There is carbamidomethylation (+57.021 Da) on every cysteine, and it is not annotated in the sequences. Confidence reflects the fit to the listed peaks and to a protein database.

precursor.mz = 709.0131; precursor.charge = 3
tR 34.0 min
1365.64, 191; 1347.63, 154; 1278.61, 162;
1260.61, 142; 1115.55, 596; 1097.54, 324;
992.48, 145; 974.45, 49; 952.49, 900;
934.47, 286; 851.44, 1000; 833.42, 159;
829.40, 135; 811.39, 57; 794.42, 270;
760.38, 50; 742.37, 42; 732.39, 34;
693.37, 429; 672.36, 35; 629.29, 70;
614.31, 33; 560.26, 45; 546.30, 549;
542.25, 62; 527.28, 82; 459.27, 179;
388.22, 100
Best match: TVSSGISGASYYTGTFSAVNR (prob. 90%)
Modifications: none; Formula: C92H141N25O33; Theoretical neutral mass: 2124.0124 Da; Precursor mass error: +2.4 ppm; Share of listed intensity explained: 93%; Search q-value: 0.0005; Measured neutral mass: 2124.017 Da
Ion assignments:
1365.64, 191 "y12"; 1347.63, 154 "y12-H2O"; 1278.61, 162 "y11";
1260.61, 142 "y11-H2O"; 1115.55, 596 "y10"; 1097.54, 324 "y10-H2O";
992.48, 145 "b11-H2O"; 974.45, 49 "?"; 952.49, 900 "y9";
934.47, 286 "y9-H2O"; 851.44, 1000 "y8"; 833.42, 159 "y8-H2O";
829.40, 135 "b10-H2O"; 811.39, 57 "?"; 794.42, 270 "y7";
760.38, 50 "b9"; 742.37, 42 "b9-H2O"; 732.39, 34 "a9";
693.37, 429 "y6"; 672.36, 35 "?"; 629.29, 70 "?";
614.31, 33 "b7-H2O"; 560.26, 45 "?"; 546.30, 549 "y5";
542.25, 62 "?"; 527.28, 82 "b6-H2O"; 459.27, 179 "y4";
388.22, 100 "?"

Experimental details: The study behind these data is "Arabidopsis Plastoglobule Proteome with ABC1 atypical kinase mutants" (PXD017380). Organism of origin: Arabidopsis thaliana. The sample: strain: Col-0; time: 2.5 weeks growth; medium: soil, 16 hour photoperiod. Enzymatic digestion was performed using trypsin. Instrument used: Q Exactive.